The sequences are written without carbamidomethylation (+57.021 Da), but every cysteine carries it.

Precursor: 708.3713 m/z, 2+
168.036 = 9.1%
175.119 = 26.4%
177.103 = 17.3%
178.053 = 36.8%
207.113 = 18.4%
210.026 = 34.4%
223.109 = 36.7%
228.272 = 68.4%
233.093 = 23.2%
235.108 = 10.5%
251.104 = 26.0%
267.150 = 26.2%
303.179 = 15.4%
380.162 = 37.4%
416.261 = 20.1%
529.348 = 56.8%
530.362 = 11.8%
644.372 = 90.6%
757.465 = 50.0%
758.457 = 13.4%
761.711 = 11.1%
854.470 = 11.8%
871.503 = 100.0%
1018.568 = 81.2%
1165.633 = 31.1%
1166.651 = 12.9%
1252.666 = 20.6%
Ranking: {"YSFFNIDLLQR": "secure, 99%"}
Modified residues: none | Elemental formula: C67H98N16O18 | Calculated mass: 1414.7245 Da | Precursor mass error: +2.5 ppm | Stretches of unproven order: none
Interpreted peaks:
175.12	y_1
207.11	internal SF-CO
223.11	a_2
233.09	b_2-H2O
235.11	internal SF
251.10	b_2
303.18	y_2
380.16	b_3-H2O
416.26	y_3
529.35	y_4
644.37	y_5
757.47	y_6
854.47	y_7-NH3
871.50	y_7
1018.57	y_8
1165.63	y_9
1252.67	y_10

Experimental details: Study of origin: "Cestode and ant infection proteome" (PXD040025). The biological material was derived from Temnothorax nylanderi. Enzymatic digestion was performed using trypsin. The spectra come from Q Exactive HF, and fragmentation was by HCD.